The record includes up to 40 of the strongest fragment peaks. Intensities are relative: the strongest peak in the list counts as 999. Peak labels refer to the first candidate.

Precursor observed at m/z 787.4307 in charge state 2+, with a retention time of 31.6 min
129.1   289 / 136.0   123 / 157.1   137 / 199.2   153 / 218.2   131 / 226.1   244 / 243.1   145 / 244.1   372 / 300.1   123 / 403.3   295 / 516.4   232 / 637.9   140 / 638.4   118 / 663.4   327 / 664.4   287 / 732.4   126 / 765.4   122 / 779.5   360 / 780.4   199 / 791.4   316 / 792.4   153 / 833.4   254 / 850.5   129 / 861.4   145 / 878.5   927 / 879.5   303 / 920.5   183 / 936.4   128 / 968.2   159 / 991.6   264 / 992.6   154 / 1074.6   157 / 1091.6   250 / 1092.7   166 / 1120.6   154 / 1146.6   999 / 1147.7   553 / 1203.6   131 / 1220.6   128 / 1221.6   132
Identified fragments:
879.5 y7
936.4 y8
1146.6 y10
637.9 y11++
300.1 b3
638.4 b6
157.1 a2 or y1-H2O
136.0 Y immonium
1147.7 y10 iso1
Assignment: AIDKPLGYAINWGR
Confidence: 90%
Chemical formula: C73H112N20O19 | Precursor mass error: +3.5 ppm | Share of listed intensity explained: 27% | Bond coverage: 4 of 13 | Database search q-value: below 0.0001 | Precursor neutral mass: 1572.847 Da

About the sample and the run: This one is from Nitrosopumilus maritimus SCM1. Proteolysis was carried out with trypsin. Acquisition instrument: Orbitrap Fusion. Fragments were measured at unit resolution, so match them within 0.5 m/z.